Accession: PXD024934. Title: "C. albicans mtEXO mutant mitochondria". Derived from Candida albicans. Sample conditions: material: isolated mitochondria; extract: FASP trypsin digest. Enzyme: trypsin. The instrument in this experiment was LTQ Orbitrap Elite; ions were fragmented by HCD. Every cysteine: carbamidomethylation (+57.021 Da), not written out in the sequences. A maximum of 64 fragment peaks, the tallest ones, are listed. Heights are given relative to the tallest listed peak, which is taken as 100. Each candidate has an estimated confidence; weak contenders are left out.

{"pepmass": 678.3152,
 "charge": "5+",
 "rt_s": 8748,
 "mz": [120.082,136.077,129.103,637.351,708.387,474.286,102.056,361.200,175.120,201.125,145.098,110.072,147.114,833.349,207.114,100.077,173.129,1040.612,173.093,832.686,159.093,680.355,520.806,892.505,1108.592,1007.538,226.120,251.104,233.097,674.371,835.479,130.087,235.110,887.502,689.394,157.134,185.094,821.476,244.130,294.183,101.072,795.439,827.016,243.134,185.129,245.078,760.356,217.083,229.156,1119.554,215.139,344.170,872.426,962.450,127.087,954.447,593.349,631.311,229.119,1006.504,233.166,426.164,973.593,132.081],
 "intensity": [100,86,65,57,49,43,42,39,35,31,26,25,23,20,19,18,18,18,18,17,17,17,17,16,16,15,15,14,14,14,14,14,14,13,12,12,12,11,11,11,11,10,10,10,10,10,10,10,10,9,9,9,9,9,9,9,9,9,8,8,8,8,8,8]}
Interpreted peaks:
| m/z | ion |
|---|---|
| 175.120 | y1 +R |
| 361.200 | y2 +W |
| 474.286 | y3 +L |
| 637.351 | y4 +Y |
| 708.387 | y5 +A |
| 821.476 | y6 +L |
| 892.505 | y7 +A |
| 1007.538 | y8 +D |
| 1108.592 | y9 +T |
| 173.093 | b2 +AT |
| 631.311 | b6 |
| 760.356 | b7 +E |
| 832.686 | b21^3 |
| 344.170 | y2-NH3 |
| 145.098 | a2 |
| 157.134 | internal AL-CO |
| 185.129 | internal AL |
| 201.125 | internal DI-CO |
| 207.114 | internal AY-CO |
| 217.083 | internal TD |
| 229.119 | internal DI |
| 235.110 | internal AY |
| 244.130 | internal DK |
| 245.078 | internal ED |
| 102.056 | imm E |
| 110.072 | imm H |
| 120.082 | imm F |
| 136.077 | imm Y |
| 159.093 | imm W |
Peptide call: ATDKNTEEDDEEDIKFDHFTDALAYLWR - 90%
Modified residues: none
Elemental formula: C149H215N37O54
Backbone bonds with an ion: 12 of 27
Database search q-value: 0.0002
Source protein: Mitochondrial thiamine pyrophosphate carrier 1 (ANT1, Q5AAQ7)
Protein positions: 267-294
Organism: Candida albicans
Neutral mass: 3386.540 Da
Order not shown by the fragments: A1-T2, D3-T6, E8-F19